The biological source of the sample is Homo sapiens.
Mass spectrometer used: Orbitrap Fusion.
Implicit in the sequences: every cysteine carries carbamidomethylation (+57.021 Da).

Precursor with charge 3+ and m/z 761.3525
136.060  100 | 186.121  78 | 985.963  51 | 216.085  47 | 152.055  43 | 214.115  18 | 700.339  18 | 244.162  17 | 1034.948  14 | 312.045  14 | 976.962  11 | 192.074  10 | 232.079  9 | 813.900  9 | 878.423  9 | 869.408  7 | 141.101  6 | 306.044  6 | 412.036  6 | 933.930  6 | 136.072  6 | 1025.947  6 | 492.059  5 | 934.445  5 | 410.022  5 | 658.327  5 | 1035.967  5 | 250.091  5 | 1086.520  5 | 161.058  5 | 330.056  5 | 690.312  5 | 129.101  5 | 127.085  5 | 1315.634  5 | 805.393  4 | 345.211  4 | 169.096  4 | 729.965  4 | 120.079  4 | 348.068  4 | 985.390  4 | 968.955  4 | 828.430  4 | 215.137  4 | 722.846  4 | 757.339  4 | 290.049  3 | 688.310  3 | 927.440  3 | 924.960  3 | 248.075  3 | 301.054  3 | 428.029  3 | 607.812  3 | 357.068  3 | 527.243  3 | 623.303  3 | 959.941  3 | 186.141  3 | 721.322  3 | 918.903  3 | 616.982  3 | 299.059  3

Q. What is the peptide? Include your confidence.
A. NVSQES(+79.97)LETKEEKPEETPK, probability 98%

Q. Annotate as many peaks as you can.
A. {"y(1)-H2O": 129.101, "a(2)": 186.121, "b(2)": 214.115, "y(2)": 244.162, "y(3)": 345.211, "y(10)^2": 607.812, "y(11)^2": 658.327, "y(17)^3": 690.312, "y(6)": 700.339, "y(12)^2": 722.846, "y(14)-H3PO4^2": 813.900, "y(7)": 828.430, "b(8)-H3PO4": 869.408, "y(15)-H3PO4^2": 878.423, "y(15)-NH3^2": 918.903, "y(15)^2": 927.440, "y(17)-H3PO4^2": 985.963, "y(17)-H2O^2": 1025.947, "y(17)^2": 1034.948, "y(9)": 1086.520, "y(11)": 1315.634}